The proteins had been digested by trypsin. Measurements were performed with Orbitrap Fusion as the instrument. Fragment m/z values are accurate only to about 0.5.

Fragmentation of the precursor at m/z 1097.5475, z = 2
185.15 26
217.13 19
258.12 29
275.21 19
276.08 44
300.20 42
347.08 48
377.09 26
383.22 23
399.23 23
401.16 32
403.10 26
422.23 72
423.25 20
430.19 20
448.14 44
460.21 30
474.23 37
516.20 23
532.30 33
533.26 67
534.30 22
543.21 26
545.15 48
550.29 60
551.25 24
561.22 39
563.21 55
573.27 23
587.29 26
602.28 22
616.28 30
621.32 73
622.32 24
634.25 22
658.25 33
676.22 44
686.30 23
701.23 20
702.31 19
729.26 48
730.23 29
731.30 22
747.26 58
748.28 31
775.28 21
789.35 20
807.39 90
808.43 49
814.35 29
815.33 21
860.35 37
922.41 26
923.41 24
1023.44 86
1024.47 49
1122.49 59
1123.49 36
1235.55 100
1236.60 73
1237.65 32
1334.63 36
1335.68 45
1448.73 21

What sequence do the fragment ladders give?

For the precursor at m/z 1097.5475 in charge state 2+, the neutral mass is 2193.080 Da.

y-ion ladder, read starting at the C-terminus, from H2O plus a proton (19.018):
y2 275.21: +256.19 = perhaps K/Q + K/Q
y3 422.23: +147.02 = F
y4 550.29: +128.06 = K/Q
y5 621.32: +71.03 = A
y6 807.39: +186.07 = W
y7 922.41: +115.02 = D
y8 1023.44: +101.03 = T
y9 1122.49: +99.05 = V
y10 1235.55: +113.06 = L/I
y11 1334.63: +99.08 = V
Gap from the last y ion to MH+: 859.46 = residues not identified by this step

b-ion ladder, read starting at the N-terminus, from a single proton (1.007):
b2 185.15: +184.14 = possibly A + L/I, or P + S (order not shown)
b3 300.20: +115.05 = D
b4 401.16: +100.96 = T
b5 561.22: +160.06 = C(+57.02)
b6 676.22: +115.00 = D
b7 747.26: +71.04 = A
b8 860.35: +113.09 = L/I

Reading, N- to C-terminus: <184.14>DTC(cam)DALVLVTDWA(K/Q)F<256.19> (unresolved stretches are given as masses). Read L as L or I.

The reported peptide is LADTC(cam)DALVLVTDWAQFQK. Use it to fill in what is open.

184.14 = LA (calculated 184.121)
256.19 = QK (calculated 256.154)
The whole peptide comes to 2193.078 Da, against 2193.080 measured.

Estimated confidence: 99%
Ion assignments: 275.21 y2; 422.23 y3; 550.29 y4; 621.32 y5; 807.39 y6; 922.41 y7; 1023.44 y8; 1122.49 y9; 1235.55 y10; 1334.63 y11; 185.15 b2; 300.20 b3; 401.16 b4; 561.22 b5; 676.22 b6; 747.26 b7; 860.35 b8; 258.12 y2-17; 532.30 y4-18; 789.35 y6-18; 383.22 b4-18; 543.21 b5-18; 658.25 b6-18; 729.26 b7-18; 423.25 y3 M+1; 551.25 y4 M+1; 622.32 y5 M+1; 730.23 b7-18 M+1; 748.28 b7 M+1; 808.43 y6 M+1; 1024.47 y8 M+1; 1123.49 y9 M+1; 1236.60 y10 M+1